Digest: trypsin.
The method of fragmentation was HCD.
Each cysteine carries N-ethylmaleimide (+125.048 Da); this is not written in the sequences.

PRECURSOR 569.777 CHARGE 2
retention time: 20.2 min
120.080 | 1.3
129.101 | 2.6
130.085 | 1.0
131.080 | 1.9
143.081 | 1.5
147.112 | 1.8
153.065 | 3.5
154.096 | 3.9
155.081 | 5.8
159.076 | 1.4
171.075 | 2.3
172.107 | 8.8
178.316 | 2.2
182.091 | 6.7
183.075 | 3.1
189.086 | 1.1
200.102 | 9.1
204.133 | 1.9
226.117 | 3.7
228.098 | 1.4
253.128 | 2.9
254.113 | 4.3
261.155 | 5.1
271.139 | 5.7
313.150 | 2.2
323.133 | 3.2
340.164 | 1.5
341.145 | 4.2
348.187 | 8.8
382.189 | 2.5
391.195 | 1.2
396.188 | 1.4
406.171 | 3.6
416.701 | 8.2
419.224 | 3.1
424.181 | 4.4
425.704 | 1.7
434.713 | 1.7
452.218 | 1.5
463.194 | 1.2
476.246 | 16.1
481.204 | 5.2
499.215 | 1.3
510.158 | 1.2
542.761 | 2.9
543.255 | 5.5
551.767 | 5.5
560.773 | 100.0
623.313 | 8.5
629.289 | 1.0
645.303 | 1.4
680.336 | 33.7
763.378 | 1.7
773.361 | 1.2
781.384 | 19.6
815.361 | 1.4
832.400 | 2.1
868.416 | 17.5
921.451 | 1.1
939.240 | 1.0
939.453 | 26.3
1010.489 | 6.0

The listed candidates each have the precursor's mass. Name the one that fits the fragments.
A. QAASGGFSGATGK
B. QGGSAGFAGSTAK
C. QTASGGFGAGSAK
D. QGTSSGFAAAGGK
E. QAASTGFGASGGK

Option E. b and y ions matched: 10 for A, 2 for B, 2 for C, 4 for D and 16 for E.

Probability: 99%
Fragment annotation:
120.080 immonium F
129.101 y1-H2O
130.085 y1-NH3
131.080 AS-CO internal
143.081 AA internal
147.112 y1
159.076 AS internal
171.075 ST-H2O internal
172.107 a2
182.091 b2-H2O
183.075 b2-NH3
189.086 ST internal
200.102 b2
204.133 y2
253.128 b3-H2O
254.113 b3-NH3
261.155 y3
271.139 b3
340.164 b4-H2O
341.145 b4-NH3
348.187 y4
382.189 y9-H2O^2
391.195 y9^2
419.224 y5
425.704 y10-H2O^2
434.713 y10^2
476.246 y6
499.215 b6-NH3
560.773 p-H2O^2
623.313 y7
645.303 b7-H2O
680.336 y8
763.378 y9-H2O
773.361 b9-H2O
781.384 y9
868.416 y10
939.453 y11
1010.489 y12